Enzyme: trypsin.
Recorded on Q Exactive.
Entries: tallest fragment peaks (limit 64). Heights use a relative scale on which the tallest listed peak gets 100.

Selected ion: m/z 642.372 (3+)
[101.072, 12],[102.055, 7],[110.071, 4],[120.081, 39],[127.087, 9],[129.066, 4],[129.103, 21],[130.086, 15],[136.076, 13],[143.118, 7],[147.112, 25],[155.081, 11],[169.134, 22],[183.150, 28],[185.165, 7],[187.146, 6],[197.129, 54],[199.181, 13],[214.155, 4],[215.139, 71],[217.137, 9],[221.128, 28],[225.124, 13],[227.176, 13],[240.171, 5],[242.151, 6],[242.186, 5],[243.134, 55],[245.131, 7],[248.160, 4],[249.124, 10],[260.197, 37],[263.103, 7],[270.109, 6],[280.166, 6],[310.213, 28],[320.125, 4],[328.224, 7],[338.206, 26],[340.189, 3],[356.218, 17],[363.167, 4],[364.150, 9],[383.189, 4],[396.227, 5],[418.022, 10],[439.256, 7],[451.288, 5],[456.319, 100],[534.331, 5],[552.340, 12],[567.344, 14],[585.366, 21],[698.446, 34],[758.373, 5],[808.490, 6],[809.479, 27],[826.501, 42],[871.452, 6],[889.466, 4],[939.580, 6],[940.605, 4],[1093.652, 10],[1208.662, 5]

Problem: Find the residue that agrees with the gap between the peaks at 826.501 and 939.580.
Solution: The spacing of 113.079 matches leucine or isoleucine (L/I), whose residue mass is 113.084.

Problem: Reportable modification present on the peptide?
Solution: None.

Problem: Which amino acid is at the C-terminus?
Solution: Lysine (K)

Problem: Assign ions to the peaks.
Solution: y1 +K 147.112, y2 +L 260.197, y4 +PV 456.319, y5 +E 585.366, y6 +I 698.446, y7 +Q 826.501, y8 +I 939.580, y10 +GP 1093.652, b2 +EL 243.134, b3 +L 356.218, b8 889.466, y1-H2O 129.103, y1-NH3 130.086, y2-H2O 242.186, y5-H2O 567.344, y7-H2O 808.490, y7-NH3 809.479, b2-H2O 225.124, b3-H2O 338.206, b4-H2O 451.288, b5-H2O 552.340, b8-H2O 871.452, a1 102.055, a2 215.139, a3 328.224, GP-CO internal 127.087, GP internal 155.081, PV-CO internal 169.134, PV internal 197.129, LL-CO internal 199.181, IQ-CO internal 214.155, TF-CO internal 221.128, LL internal 227.176, IQ internal 242.151, TF internal 249.124, FD internal 263.103, DGP internal 270.109, PVL internal 310.213, FDG internal 320.125, IEP internal 340.189, TFD internal 364.150, DGPI internal 383.189, IEPV internal 439.256, immonium Q 101.072, immonium F 120.081

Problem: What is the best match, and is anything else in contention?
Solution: ELLLTFDGPIQIEPVLK, confident, 99%

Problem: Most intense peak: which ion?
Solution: Peak m/z 456.319 -> y4: the last 4 residues (PVLK), charge 1+.

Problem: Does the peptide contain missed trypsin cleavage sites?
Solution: It has none.